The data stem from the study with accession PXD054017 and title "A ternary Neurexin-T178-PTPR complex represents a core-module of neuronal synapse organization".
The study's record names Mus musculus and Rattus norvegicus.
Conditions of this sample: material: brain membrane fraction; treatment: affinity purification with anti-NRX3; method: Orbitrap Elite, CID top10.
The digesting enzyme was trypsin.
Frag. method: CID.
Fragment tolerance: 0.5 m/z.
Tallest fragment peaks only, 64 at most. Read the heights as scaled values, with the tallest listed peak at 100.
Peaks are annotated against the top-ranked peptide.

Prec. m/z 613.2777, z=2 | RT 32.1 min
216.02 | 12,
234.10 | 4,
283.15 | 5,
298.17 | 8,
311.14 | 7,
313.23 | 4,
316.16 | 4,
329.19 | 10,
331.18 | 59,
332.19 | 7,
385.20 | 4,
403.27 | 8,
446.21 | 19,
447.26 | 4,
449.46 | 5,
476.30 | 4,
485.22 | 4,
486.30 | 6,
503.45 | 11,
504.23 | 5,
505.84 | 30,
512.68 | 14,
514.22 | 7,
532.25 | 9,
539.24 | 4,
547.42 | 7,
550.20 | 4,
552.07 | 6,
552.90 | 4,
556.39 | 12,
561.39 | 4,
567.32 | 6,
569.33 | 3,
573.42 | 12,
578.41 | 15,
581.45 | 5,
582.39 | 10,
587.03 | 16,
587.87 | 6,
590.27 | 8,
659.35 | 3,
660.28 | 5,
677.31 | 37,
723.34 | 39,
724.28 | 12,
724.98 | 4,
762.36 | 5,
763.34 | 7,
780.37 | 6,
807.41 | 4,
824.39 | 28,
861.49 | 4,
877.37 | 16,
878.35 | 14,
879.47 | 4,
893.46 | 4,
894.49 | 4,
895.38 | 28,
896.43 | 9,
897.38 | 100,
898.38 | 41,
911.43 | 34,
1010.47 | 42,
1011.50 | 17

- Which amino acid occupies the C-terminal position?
  The residue is lysine (K).

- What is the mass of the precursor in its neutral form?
  1224.541 Da; that is (m/z − 1.00728) times 2.

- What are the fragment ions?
  y7 = 897.38 | y3 = 331.18 | y8 = 1010.47 | y7 13C = 898.38 | y6 = 723.34 | y8(2+) = 505.84 | b7 = 895.38 | y4 = 446.21 | y8 13C = 1011.50 | b7-H2O = 877.37 | y9(2+) = 556.39 | b2 = 216.02 | y6 13C = 724.28 | b3 = 329.19 | b7 13C = 896.43 | b3-H2O = 311.14 | b6-NH3 = 763.34 | b4-NH3 = 486.30 | b6 = 780.37 | b6-H2O = 762.36 | b4-H2O = 485.22 | y3-H2O = 313.23 | y2 = 234.10 | y4 13C = 447.26

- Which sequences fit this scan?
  {"NTLC(+71.04)NYDPSK": "high, 90%"}

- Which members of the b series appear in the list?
  b2, b3, b6 and b7.

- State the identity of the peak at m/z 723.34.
  The ion y6 accounts for m/z 723.34: the last 6 residues (NYDPSK), charge 1+.

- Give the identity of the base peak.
  The annotation at m/z 897.38 is y7, which stands for the last 7 residues (CNYDPSK), charge 1+.